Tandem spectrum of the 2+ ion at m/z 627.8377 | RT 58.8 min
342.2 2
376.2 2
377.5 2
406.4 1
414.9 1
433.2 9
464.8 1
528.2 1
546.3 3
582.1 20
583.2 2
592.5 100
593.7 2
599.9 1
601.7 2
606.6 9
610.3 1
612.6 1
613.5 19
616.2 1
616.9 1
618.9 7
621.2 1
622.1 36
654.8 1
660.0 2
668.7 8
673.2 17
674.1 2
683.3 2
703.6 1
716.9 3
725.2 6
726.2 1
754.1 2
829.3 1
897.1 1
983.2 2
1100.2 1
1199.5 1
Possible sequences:
* (tmt)-QISDYFPR [85%]
Modified residues: a TMT 6/10/11-plex tag on the N-terminus
Elemental formula: C55[13C]4H88N13[15N]O16
Monoisotopic mass: 1253.6607 Da
Share of listed intensity explained: 18%
Measured neutral mass: 1253.661 Da
Order not shown by the fragments: Q1-D4, Y5-F6, P7-R8
Annotation: 582.1: y4; 583.2: y4 iso1; 618.9: prec-18^2; 673.2: b4; 674.1: b4 iso1; 983.2: b6

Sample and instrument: The specimen is from Mus musculus. Digest: trypsin. Note that fragmentation was by CID. Fragments were measured at unit resolution, so match them within 0.5 m/z.